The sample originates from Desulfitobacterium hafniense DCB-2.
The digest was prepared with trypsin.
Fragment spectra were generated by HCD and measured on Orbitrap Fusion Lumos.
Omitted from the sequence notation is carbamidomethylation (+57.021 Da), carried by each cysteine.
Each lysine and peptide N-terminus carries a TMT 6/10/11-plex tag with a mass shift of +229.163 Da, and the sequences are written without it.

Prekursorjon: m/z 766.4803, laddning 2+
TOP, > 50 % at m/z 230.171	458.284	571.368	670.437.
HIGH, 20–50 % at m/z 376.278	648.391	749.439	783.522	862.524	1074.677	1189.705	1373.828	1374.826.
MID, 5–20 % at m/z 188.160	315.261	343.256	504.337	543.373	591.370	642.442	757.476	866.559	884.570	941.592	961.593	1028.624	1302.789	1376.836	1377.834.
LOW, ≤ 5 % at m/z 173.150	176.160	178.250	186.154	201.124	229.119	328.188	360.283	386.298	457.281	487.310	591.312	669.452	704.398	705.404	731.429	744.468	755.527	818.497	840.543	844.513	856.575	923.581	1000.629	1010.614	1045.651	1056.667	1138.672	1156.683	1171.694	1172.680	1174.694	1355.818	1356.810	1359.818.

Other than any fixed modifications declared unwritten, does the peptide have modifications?
No.

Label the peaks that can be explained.
ion	m/z
int. DL-CO	201.12
int. DL	229.12
whole tag	230.17
a1+	315.26
int. DLV	328.19
b1+	343.26
y1+	376.28
b2+	458.28
y2-NH3+	487.31
y2+	504.34
a3+	543.37
b3+	571.37
y3+	591.37
a4+	642.44
y4+	648.39
b4+	670.44
y5-H2O+	731.43
y5+	749.44
a5+	755.53
precursor-H2O++	757.48
b5+	783.52
y6-H2O+	844.51
a6+	856.58
y6+	862.52
b6-H2O+	866.56
b6+	884.57
b7-H2O+	923.58
b7+	941.59
y7+	961.59
a8+	1000.63
b8-H2O+	1010.61
b8+	1028.62
y8-H2O+	1056.67
y8+	1074.68
b9-H2O+	1138.67
b9+	1156.68
y9-H2O+	1171.69
y9-NH3+	1172.68
y9+	1189.71

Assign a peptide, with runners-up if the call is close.
IDLVLTGSQK
Certainty: firm, 99%

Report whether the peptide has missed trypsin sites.
No.

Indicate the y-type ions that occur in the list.
y1, y2, y3, y4, y5, y6, y7, y8 and y9.